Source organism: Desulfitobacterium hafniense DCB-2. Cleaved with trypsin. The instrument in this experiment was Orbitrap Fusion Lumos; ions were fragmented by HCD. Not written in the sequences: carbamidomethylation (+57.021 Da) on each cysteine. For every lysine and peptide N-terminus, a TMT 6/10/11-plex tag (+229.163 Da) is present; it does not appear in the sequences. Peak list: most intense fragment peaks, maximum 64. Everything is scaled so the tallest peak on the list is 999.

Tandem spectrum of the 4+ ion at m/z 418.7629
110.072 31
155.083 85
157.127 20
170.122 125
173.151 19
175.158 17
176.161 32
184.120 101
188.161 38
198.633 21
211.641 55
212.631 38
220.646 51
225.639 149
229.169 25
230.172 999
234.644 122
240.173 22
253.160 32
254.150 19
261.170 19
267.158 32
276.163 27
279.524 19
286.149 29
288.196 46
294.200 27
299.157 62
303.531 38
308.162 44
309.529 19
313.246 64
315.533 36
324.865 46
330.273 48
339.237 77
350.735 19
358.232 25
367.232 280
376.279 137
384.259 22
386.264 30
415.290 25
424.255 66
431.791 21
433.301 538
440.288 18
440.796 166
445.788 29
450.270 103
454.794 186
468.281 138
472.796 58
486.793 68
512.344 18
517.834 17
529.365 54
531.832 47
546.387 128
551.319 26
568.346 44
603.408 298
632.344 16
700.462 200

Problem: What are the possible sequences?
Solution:
1. HTM[Oxidation]KPGLGK | 0.99

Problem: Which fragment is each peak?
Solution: 110.072: immonium H, 155.083: internal PG, 184.120: b1++, 225.639: b2-H2O++, 230.172: intact tag, 234.644: b2++, 299.157: b3-H2O++, 308.162: b3++, 324.865: b4+++, 339.237: a1+, 350.735: y5++, 367.232: b1+, 376.279: y1+, 415.290: y2-H2O+, 433.301: y2+, 440.288: a2+, 450.270: b2-H2O+, 468.281: b2+, 486.793: b4++, 512.344: internal KPG, 529.365: y6++, 546.387: y3+, 551.319: b3-CH4SO+, 603.408: y4+, 700.462: y5+

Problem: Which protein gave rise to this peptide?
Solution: Glutamyl-tRNA(Gln) amidotransferase subunit A (gatA, B8FP46), residues 479 to 487.

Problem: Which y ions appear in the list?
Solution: y1, y2, y3, y4, y5 and y6.

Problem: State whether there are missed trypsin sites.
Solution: No, none.

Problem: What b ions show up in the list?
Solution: b1, b2, b3 and b4.